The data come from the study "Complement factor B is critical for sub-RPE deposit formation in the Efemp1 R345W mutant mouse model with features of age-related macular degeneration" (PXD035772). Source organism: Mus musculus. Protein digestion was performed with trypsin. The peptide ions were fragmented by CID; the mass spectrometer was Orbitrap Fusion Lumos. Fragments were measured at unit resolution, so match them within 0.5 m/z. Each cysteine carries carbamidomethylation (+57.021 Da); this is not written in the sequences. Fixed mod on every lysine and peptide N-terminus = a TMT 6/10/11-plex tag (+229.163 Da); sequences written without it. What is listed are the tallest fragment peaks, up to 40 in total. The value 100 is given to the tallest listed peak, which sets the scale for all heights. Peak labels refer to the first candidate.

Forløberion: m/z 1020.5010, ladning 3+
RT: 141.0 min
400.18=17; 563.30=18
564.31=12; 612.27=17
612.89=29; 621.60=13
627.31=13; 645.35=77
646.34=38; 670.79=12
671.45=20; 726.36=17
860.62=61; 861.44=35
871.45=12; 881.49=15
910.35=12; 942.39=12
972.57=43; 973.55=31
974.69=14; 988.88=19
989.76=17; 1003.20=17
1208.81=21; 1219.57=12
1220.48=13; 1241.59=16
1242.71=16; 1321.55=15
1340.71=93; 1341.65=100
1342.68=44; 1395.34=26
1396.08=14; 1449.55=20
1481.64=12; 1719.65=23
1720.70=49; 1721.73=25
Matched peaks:
400.18: y3
563.30: y4
726.36: y5
942.39: y7
1219.57: y9
1719.65: y15
860.62: y15(2+)
910.35: y16(2+)
645.35: b5
871.45: b7
972.57: b8
1241.59: b11
1340.71: b12
627.31: b5-18
1321.55: b24-18(2+)
646.34: b5+i
973.55: b8+i
1242.71: b11+i
Rank 1: AASSVPETPTAVPAASSSSW(kyn)DTYYQPR
Match probability: 0.40
Observed mass: 3058.481 Da